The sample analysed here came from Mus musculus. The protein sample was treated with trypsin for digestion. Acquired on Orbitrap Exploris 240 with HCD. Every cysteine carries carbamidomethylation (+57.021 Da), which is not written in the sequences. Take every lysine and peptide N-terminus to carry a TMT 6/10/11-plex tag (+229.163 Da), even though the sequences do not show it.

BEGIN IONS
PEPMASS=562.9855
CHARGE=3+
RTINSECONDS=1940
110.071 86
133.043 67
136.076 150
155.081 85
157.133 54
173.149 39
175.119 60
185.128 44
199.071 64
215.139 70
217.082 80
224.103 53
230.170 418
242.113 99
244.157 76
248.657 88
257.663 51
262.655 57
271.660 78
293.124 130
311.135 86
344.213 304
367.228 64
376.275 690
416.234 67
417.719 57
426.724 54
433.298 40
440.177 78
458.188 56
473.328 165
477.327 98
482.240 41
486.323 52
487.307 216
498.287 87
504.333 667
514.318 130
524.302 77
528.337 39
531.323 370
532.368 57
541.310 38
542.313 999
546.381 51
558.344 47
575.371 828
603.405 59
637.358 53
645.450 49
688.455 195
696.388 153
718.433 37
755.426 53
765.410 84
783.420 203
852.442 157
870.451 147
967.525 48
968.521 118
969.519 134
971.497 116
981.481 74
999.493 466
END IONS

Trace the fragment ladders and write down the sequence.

Since the precursor at m/z 562.9855 has charge 3+, its neutral mass is 1685.935 Da.

Start at 19.018 (water plus a proton) and follow the y series from the C-terminus:
y1 376.275: +357.257 = K(+229.16)
y2 504.333: +128.058 = Q
y3 575.371: +71.038 = A
y4 688.455: +113.084 = L/I
Gap between the last y ion and the whole peptide (MH+): 998.49 = a stretch of undetermined residues

Series: b; read from: N-terminus; start: a proton (1.007):
b1 344.213: +343.206 = N with the terminal +229.16
b3 542.313: +198.100 = a gap (could be P + T, in either order)
b5 696.388: +154.075 = a gap (could be G + P, in either order)
b6 783.420: +87.032 = S
b7 870.451: +87.031 = S
b8 999.493: +129.042 = E

The steps fix N[gap 198.100][gap 154.075]SSELAQK, where a mass stands for residues that they leave open. L stands for leucine or isoleucine, which have the same mass.

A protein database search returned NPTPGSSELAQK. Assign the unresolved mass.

198.100 Da is PT, whose residues add up to 198.100.
154.075 Da is PG, whose residues add up to 154.074.
Its calculated mass is 1685.935 Da, and the precursor gives 1685.935.

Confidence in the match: 99%
Ions assigned:
155.081,int. PG
157.133,int. LA-CO
185.128,int. LA
199.071,int. SE-H2O
217.082,int. SE
224.103,int. PGS-H2O
230.170,intact tag
242.113,int. PGS
244.157,y2-NH3++
344.213,b1+
376.275,y1+
416.234,y10+++
458.188,int. PGSSE
486.323,y2-H2O+
487.307,y2-NH3+
504.333,y2+
514.318,a3+
524.302,b3-H2O+
542.313,b3+
558.344,y3-NH3+
575.371,y3+
688.455,y4+
696.388,b5+
755.426,a6+
765.410,b6-H2O+
783.420,b6+
852.442,b7-H2O+
870.451,b7+
971.497,a8+
981.481,b8-H2O+
999.493,b8+